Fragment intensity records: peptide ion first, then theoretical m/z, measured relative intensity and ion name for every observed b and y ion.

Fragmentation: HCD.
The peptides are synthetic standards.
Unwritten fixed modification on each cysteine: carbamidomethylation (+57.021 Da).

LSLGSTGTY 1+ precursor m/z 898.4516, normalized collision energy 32
* 182.081 : 55 "y1"
* 201.123 : 100 "b2"
* 283.129 : 85 "y2"
* 340.150 : 38 "y3"
* 371.229 : 50 "b4"
* 441.198 : 31 "y4"
* 458.261 : 14 "b5"
* 528.230 : 21 "y5"
* 559.309 : 9 "b6"
* 585.251 : 24 "y6"
* 616.330 : 16 "b7"
* 698.336 : 51 "y7"
* 717.378 : 24 "b8"
* 785.368 : 10 "y8"

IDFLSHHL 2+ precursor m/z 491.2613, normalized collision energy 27
* 132.102 : 3 "y1"
* 229.118 : 69 "b2"
* 269.161 : 28 "y2"
* 303.672 : 2 "y5^2+"
* 376.187 : 38 "b3"
* 377.206 : 69 "y6^2+"
* 406.220 : 16 "y3"
* 425.714 : 9 "b7^2+"
* 434.719 : 57 "y7^2+"
* 489.271 : 3 "b4"
* 493.252 : 79 "y4"
* 606.336 : 53 "y5"
* 713.362 : 2 "b6"
* 753.404 : 100 "y6"
* 850.421 : 10 "b7"
* 868.431 : 91 "y7"

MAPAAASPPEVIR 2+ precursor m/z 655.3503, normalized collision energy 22
* 203.085 : 2 "b2"
* 300.138 : 1 "b3"
* 371.175 : 3 "b4"
* 442.212 : 7 "b5"
* 513.249 : 8 "b6"
* 554.311 : 100 "y11^2+"
* 589.830 : 3 "y12^2+"
* 600.281 : 8 "b7"
* 710.420 : 19 "y6"
* 797.452 : 14 "y7"
* 868.489 : 10 "y8"
* 939.526 : 5 "y9"
* 1010.563 : 2 "y10"
* 1107.616 : 2 "y11"

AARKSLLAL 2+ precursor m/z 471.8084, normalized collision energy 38
* 132.102 : 81 "y1"
* 143.081 : 7 "b2"
* 203.139 : 63 "y2"
* 257.658 : 5 "b5^2+"
* 299.183 : 22 "b3"
* 314.200 : 20 "b6^2+"
* 370.742 : 12 "b7^2+"
* 406.261 : 5 "b8^2+"
* 427.278 : 19 "b4"
* 514.310 : 35 "b5"
* 627.394 : 100 "b6"
* 740.478 : 54 "b7"
* 811.515 : 20 "b8"

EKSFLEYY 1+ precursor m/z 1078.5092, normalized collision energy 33
* 182.081 : 30 "y1"
* 258.145 : 100 "b2"
* 492.245 : 58 "b4"
* 605.329 : 81 "b5"
* 734.372 : 64 "b6"
* 897.435 : 67 "b7"
* 949.467 : 14 "y7"

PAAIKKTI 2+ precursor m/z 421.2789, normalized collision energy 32
* 132.102 : 22 "y1"
* 169.097 : 100 "b2"
* 233.150 : 39 "y2"
* 240.134 : 86 "b3"
* 305.208 : 23 "b6^2+"
* 337.234 : 14 "y6^2+"
* 353.218 : 30 "b4"
* 355.732 : 35 "b7^2+"
* 361.245 : 50 "y3"
* 372.753 : 25 "y7^2+"
* 481.313 : 9 "b5"
* 489.340 : 55 "y4"
* 602.424 : 24 "y5"
* 609.408 : 17 "b6"
* 673.461 : 61 "y6"
* 710.456 : 5 "b7"
* 744.498 : 65 "y7"

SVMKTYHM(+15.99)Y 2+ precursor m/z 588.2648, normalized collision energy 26
* 182.081 : 4 "y1"
* 187.108 : 45 "b2"
* 318.148 : 6 "b3"
* 329.117 : 48 "y2"
* 424.210 : 34 "b7^2+"
* 429.694 : 10 "y6^2+"
* 446.243 : 4 "b4"
* 466.175 : 20 "y3"
* 495.215 : 88 "y7^2+"
* 497.728 : 100 "b8^2+"
* 544.749 : 9 "y8^2+"
* 547.291 : 10 "b5"
* 629.239 : 12 "y4"
* 710.354 : 8 "b6"
* 730.286 : 49 "y5"
* 847.413 : 57 "b7"
* 858.381 : 41 "y6"
* 989.422 : 81 "y7"
* 994.448 : 2 "b8"

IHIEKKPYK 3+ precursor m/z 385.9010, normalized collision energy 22
* 147.113 : 9 "y1"
* 204.118 : 5 "y3^2+"
* 251.150 : 44 "b2"
* 268.166 : 9 "y4^2+"
* 310.176 : 3 "y2"
* 332.213 : 40 "y5^2+"
* 364.234 : 8 "b3"
* 375.237 : 26 "b6^2+"
* 396.734 : 3 "y6^2+"
* 407.229 : 39 "y3"
* 453.276 : 75 "y7^2+"
* 493.277 : 20 "b4"
* 505.295 : 5 "b8^2+"
* 521.806 : 100 "y8^2+"
* 535.324 : 7 "y4"
* 621.372 : 6 "b5"
* 663.419 : 3 "y5"
* 792.461 : 5 "y6"
* 905.545 : 3 "y7"